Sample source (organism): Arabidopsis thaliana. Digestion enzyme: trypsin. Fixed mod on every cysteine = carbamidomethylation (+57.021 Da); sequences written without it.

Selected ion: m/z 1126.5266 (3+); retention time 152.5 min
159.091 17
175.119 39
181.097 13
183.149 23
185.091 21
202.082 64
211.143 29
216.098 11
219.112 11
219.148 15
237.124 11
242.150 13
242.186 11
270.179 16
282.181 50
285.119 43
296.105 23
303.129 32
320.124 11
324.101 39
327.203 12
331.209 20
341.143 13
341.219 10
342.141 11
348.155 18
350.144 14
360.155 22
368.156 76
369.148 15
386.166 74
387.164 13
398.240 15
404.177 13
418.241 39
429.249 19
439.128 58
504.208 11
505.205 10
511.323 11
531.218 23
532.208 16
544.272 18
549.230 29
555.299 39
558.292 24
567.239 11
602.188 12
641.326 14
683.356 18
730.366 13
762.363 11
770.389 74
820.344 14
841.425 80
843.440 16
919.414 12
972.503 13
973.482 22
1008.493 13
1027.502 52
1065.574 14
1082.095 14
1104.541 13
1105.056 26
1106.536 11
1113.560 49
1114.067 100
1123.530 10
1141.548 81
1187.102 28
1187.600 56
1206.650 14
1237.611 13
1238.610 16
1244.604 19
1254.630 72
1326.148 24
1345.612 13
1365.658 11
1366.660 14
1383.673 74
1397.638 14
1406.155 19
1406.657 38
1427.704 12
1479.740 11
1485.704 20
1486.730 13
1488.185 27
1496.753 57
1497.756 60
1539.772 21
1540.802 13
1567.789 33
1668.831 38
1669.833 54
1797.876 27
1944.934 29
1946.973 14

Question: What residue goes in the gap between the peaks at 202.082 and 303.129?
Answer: The match is threonine (T): gap 101.047, residue mass 101.048.

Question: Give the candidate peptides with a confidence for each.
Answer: SNTTYCYDFPLAFETALELNWASQHSGVR
ID confidence: high, 99%
Could also be: none

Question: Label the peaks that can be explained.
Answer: y20 2+ isotope 1114.07 | y10 1141.55 | y8 841.43 | y12 1383.67 | b4-H2O 386.17 | y7 770.39 | y11 1254.63 | b2 202.08 | y13 isotope 1497.76 | internal CYD 439.13 | y13 1496.75 | y21 2+ isotope 1187.60 | y15 isotope 1669.83 | y9 1027.50 | internal PLA 282.18 | y20 2+ 1113.56 | b3-H2O 285.12 | y5 555.30 | y4 418.24 | internal YC 324.10 | y1 175.12 | y24 2+ isotope 1406.66 | y15 1668.83 | y14 1567.79 | b3 303.13 | b5-H2O 549.23 | internal PL 211.14 | y17 1944.93 | y21 2+ 1187.10 | y16 1797.88 | y20-NH3 2+ 1105.06 | internal PLAFE 558.29 | y23 2+ 1326.15 | internal PL-CO 183.15 | internal YC-CO 296.11 | internal DFP 360.16 | y3 331.21 | y24 2+ 1406.16 | y22 2+ 1244.60 | internal FPLA 429.25 | y6 683.36 | internal AFE 348.16 | W immonium 159.09 | y11-NH3 isotope 1238.61 | y12-NH3 1366.66 | y24-NH3 2+ 1397.64 | b4 404.18 | y18 2+ 1008.49 | y11-NH3 1237.61 | internal YCYD 602.19 | internal NT 216.10 | internal AF 219.11 | y13-NH3 1479.74 | b5 567.24 | y12-H2O 1365.66 | y10-H2O 1123.53

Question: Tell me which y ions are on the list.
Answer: y1, y3, y4, y5, y6, y7, y8, y9, y10, y11, y12, y13, y14, y15, y16, y17, y18, y20, y21, y22, y23 and y24.

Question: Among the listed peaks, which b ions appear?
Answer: b2, b3, b4 and b5.

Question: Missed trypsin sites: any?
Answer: Count: 0.